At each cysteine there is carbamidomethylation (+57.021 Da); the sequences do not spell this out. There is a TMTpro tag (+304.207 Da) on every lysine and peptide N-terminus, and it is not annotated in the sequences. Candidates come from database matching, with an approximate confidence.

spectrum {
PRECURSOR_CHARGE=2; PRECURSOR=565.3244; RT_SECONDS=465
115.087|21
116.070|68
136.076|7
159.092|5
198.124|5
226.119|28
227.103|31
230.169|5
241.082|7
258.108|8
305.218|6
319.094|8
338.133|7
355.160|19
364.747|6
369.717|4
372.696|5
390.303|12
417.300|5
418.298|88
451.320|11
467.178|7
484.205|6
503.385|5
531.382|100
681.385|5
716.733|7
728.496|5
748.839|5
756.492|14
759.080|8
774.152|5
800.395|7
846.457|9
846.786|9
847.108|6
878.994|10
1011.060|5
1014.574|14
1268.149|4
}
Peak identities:
- 116.070: y1
- 418.298: b1
- 531.382: b2
- 756.492: b4
- 1014.574: b6
- 227.103: y2-H2O
- 484.205: y4-H2O
- 390.303: a1
- 503.385: a2
- 728.496: a4
- 198.124: int. PQ-CO
- 226.119: int. PQ
- 258.108: int. QE
- 355.160: int. PQE
Ranking:
1) LLPQEEP (prob. 90%)
Modifications: only the fixed ones
Elemental formula: C45[13C]7H85N9[15N]2O16
Calculated monoisotopic mass: 1128.6351 Da
Precursor mass error: -0.8 ppm
Intensity explained: 69%
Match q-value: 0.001
From protein: ABC-type organic anion transporter ABCA8 (ABCA8, O94911)
Residues: 1615-1621
Protein's organism: Homo sapiens
Precursor neutral mass: 1128.634 Da

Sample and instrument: This sample is of Homo sapiens origin. Recorded for this sample: run type: fraction series; material: spinal cord tissue; extract: high-pH reversed-phase peptide fraction; fraction: 60. Enzymatic digestion was performed using trypsin. Instrument and fragmentation method: Orbitrap Astral, HCD.